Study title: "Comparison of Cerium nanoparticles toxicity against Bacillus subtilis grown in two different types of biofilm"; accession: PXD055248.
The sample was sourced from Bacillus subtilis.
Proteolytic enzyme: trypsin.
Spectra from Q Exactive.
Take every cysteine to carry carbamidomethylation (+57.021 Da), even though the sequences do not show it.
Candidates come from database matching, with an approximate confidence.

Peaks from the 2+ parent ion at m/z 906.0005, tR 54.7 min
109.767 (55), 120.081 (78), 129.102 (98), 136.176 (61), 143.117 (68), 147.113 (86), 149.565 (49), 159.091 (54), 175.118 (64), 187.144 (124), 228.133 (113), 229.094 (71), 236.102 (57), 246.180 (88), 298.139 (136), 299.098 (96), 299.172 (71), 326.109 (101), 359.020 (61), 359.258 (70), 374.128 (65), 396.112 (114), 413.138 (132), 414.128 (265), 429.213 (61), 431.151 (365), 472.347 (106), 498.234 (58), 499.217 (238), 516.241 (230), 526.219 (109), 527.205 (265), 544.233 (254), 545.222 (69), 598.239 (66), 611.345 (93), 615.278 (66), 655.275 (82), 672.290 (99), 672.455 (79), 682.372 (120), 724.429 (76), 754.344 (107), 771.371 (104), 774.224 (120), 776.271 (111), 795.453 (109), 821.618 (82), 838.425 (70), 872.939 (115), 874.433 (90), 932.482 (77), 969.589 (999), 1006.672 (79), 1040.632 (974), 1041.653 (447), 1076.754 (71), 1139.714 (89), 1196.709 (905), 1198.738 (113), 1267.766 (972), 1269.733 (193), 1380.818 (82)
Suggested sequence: DSNGGIAGVAPEASLLIVK (99%)
Modifications: none; Molecular formula: C79H135N21O27; Calculated mass: 1809.9836 Da; Precursor mass error: +1.6 ppm; Intensity explained: 69%; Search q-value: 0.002; From protein: Major intracellular serine protease (isp, P11018); Position in protein: 99-117; Neutral mass: 1809.986 Da; Termini: one end was not made by the enzyme; Order taken from the database: D1-G4, P11-A13, S14-L15
Peak annotations:
129.102	y1-H2O
147.113	y1
228.133	int. GGI
229.094	int. NGG
246.180	y2
298.139	int. APE
299.098	b3-H2O
299.172	int. GGIA
359.258	y3
374.128	b4
413.138	b5-H2O
414.128	b5-NH3
431.151	b5
472.347	y4
516.241	a6
526.219	b6-H2O
527.205	b6-NH3
544.233	b6
598.239	b7-NH3
615.278	b7
655.275	b8-NH3
672.290	b8
672.455	y6
754.344	b9-NH3
771.371	b9
969.589	y9
1040.632	y10
1139.714	y11
1196.709	y12
1267.766	y13
1380.818	y14